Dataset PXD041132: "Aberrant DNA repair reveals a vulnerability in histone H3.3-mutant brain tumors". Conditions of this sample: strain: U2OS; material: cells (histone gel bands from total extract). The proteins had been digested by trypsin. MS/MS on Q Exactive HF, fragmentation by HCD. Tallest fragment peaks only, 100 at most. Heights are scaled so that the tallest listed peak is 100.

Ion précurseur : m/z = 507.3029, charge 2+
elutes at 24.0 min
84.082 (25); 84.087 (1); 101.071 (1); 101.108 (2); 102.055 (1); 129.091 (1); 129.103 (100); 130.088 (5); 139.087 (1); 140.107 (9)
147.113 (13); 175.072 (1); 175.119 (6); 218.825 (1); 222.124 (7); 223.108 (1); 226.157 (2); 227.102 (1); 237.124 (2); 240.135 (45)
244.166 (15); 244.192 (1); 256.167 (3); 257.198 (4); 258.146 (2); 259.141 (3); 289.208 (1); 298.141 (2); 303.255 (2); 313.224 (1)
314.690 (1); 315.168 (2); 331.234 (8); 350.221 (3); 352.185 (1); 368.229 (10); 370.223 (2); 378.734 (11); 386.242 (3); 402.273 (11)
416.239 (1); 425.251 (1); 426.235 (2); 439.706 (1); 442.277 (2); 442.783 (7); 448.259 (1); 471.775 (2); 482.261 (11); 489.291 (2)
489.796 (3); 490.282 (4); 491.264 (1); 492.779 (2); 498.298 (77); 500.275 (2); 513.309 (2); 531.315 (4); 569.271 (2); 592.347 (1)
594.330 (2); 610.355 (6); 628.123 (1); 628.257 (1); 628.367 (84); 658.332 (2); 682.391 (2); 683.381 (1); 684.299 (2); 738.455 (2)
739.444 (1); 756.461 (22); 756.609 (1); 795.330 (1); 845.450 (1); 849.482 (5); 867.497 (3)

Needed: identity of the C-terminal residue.
K, lysine.

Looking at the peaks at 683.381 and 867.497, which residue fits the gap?
With a residue mass of 184.121, lysine (K) with propionylation matches the gap of 184.116.

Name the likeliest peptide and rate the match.
EKKPEAK[Propionyl]K, 90%

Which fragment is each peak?
Imm-K-17: 84.082
Imm-K: 101.108
a(1): 102.055
y(1)-18: 129.103
y(1)-17: 130.088
y(1): 147.113
int(KP): 226.157
int(PE): 227.102
b(2)-18: 240.135
int(AK[Propionyl]): 256.167
int(KK): 257.198
b(2): 258.146
int(PEA): 298.141
y(2)-18: 313.224
y(5)(2+): 314.690
y(2): 331.234
b(3)-18: 368.229
y(6)-17(2+): 370.223
y(6)(2+): 378.734
b(3): 386.242
y(3): 402.273
b(7)-18(2+): 425.251
int(KPEA): 426.235
y(7)(2+): 442.783
int(PEAK[Propionyl]): 482.261
prec-18(2+): 498.298
y(4)-18: 513.309
y(4): 531.315
b(5)-18: 594.330
y(5)-18: 610.355
y(5): 628.367
b(6): 683.381
y(6)-18: 738.455
y(6)-17: 739.444
y(6): 756.461
b(7)-18: 849.482
b(7): 867.497

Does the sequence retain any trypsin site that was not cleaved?
1 missed: after K2.

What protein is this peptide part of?
Large ribosomal subunit protein eL6 (RPL6, Q02878), residues 13 to 20.